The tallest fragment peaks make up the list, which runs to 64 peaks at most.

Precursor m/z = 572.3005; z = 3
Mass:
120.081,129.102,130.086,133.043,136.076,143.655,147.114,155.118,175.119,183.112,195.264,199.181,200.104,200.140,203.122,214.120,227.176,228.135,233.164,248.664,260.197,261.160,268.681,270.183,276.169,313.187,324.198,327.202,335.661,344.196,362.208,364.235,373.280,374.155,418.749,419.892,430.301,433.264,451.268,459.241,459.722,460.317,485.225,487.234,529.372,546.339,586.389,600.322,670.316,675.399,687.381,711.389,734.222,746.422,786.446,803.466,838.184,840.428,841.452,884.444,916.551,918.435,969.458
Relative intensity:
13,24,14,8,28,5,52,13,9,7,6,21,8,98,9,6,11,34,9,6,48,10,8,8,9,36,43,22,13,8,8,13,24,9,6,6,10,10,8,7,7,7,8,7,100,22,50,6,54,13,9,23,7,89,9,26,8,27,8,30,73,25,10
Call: LIHSIM[Oxidation]EEC[Carbamidomethyl]GGVLIK
Assignment confidence: 99%
Mods: oxidation on M6 and carbamidomethylation on C9; Formula: C74H127N19O23S2; Precursor mass error: +0.2 ppm; Cleavages seen: 11 of 14; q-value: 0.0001; Neutral mass: 1713.880 Da; Order taken from the database: I5-M6, G11-V12
Fragment ions:
* 529.372 = y5
* 746.422 = y7
* 147.114 = y1
* 586.389 = y6
* 260.197 = y2
* 840.428 = b7
* 129.102 = y1-18
* 373.280 = y3
* 711.389 = b6
* 327.202 = internal GGVL
* 546.339 = b5-18
* 199.181 = a2
* 130.086 = y1-17
* 364.235 = b3
* 227.176 = b2
* 433.264 = b4-18
* 969.458 = b8
* 270.183 = internal GVL
* 133.043 = imm C(cam)
* 451.268 = b4
* 214.120 = internal GGV

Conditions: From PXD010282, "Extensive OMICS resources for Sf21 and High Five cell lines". Species listed for the study: Spodoptera frugiperda and Trichoplusia ni. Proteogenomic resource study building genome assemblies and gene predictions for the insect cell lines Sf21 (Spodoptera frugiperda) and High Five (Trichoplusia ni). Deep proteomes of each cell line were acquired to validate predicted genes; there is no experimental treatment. The sample was digested using trypsin. Multiply charged fragments may be listed at their singly charged m/z, since the data were charge-deconvoluted.